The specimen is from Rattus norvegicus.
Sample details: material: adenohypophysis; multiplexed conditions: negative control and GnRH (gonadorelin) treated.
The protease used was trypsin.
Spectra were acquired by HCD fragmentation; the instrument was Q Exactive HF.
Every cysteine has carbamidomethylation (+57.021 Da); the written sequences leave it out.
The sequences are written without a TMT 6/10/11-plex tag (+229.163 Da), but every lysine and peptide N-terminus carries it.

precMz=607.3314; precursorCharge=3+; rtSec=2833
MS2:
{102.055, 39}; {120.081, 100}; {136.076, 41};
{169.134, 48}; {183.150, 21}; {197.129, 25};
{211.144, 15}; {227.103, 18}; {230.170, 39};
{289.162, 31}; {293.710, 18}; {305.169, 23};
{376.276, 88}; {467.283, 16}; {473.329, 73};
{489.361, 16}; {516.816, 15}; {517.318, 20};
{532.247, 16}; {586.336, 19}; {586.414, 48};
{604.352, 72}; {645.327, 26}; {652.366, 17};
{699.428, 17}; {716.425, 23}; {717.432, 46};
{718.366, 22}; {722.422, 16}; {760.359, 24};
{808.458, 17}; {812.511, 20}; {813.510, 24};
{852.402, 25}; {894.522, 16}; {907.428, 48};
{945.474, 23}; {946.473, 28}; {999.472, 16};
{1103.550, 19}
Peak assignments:
289.16 → y3
532.25 → y5
645.33 → y6
760.36 → y7
907.43 → y8
1103.55 → y10
517.32 → b3
604.35 → b4
717.43 → b5
586.34 → b4-H2O
699.43 → b5-H2O
120.08 → imm F
230.17 → tag ion
First choice: VTSSIPVFDLQDGGR, 99%
Molecular formula: C77[13C]4H131N20[15N]O26
Precursor error: +2.5 ppm
Bond coverage: 8 of 14
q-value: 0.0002
Protein match: Pogo transposable element derived with ZNF domain (Pogz, A0ABK0LDR4)
Order not fixed by the main ion series: V1-S3, P6-V7, Q11-D12, G13-R15